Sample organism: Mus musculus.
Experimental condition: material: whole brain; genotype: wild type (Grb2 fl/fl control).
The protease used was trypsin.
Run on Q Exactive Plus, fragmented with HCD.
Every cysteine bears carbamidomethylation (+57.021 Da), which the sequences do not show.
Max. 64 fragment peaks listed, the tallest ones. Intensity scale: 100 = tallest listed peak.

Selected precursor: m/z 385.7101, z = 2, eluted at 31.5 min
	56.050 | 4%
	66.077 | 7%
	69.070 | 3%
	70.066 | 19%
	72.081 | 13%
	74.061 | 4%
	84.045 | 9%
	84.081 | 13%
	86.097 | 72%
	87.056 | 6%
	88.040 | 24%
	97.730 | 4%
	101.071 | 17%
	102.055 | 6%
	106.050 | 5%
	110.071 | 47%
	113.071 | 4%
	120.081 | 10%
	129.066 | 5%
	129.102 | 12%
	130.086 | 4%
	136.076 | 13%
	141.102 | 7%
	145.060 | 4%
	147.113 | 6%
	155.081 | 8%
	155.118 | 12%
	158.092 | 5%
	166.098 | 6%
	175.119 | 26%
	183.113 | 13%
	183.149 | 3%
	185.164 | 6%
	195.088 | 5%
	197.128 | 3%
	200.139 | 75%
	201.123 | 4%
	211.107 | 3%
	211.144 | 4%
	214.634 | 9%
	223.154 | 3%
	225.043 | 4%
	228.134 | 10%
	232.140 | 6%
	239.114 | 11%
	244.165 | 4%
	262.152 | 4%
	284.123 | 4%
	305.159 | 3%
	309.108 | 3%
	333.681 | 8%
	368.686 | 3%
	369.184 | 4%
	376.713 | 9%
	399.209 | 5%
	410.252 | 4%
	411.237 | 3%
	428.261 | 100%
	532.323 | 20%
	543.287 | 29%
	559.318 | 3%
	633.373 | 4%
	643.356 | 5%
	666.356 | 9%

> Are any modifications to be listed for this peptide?
None.

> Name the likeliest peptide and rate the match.
NIDPVGR
How sure: 0.90

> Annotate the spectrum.
428.26 → y4
200.14 → a2
86.10 → immonium L/I
543.29 → y5
175.12 → y1
88.04 → immonium D
70.07 → immonium P
72.08 → immonium V
228.13 → b2
214.63 → y4^2
232.14 → y2
87.06 → a1
158.09 → y1-NH3
410.25 → y4-H2O
197.13 → internal PV
211.11 → b2-NH3
411.24 → y4-NH3